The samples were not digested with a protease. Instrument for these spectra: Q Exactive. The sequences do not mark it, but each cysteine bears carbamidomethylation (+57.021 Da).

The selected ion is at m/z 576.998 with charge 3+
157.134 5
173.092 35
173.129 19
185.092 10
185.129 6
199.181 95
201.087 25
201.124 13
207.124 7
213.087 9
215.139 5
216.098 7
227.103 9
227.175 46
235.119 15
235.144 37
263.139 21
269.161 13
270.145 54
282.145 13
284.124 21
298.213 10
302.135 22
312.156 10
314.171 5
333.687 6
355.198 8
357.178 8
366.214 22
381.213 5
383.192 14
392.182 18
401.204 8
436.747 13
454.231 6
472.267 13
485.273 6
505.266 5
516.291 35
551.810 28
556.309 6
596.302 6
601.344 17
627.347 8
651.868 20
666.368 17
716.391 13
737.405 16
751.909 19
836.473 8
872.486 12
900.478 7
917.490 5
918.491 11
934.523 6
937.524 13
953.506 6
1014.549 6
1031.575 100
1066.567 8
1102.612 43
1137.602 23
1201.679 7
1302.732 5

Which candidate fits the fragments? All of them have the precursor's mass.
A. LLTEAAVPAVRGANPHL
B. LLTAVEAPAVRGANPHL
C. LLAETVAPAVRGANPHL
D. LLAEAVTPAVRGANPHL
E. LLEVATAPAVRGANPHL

Candidate C, LLAETVAPAVRGANPHL. The number of matched b and y ions is 9 for A, 9 for B, 15 for C, 11 for D and 9 for E.

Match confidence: 0.99
Assigned peaks: 269.161 -> y2 +HL | 366.214 -> y3 +P | 934.523 -> y9 | 1031.575 -> y10 +P | 516.291 -> y10^2 | 1102.612 -> y11 +A | 551.810 -> y11^2 | 1201.679 -> y12 +V | 601.344 -> y12^2 | 1302.732 -> y13 +T | 651.868 -> y13^2 | 716.391 -> y14^2 +E | 751.909 -> y15^2 +A | 227.175 -> b2 +LL | 298.213 -> b3 +A | 917.490 -> y9-NH3 | 1014.549 -> y10-NH3 | 199.181 -> a2 | 157.134 -> internal-LA-CO | 173.092 -> internal-AE-CO | 173.129 -> internal-TV-CO | 185.129 -> internal-LA | 201.087 -> internal-AE | 201.124 -> internal-TV | 207.124 -> internal-PH-CO | 235.119 -> internal-PH | 284.124 -> internal-AET-H2O | 302.135 -> internal-AET | 314.171 -> internal-LAE | 401.204 -> internal-AETV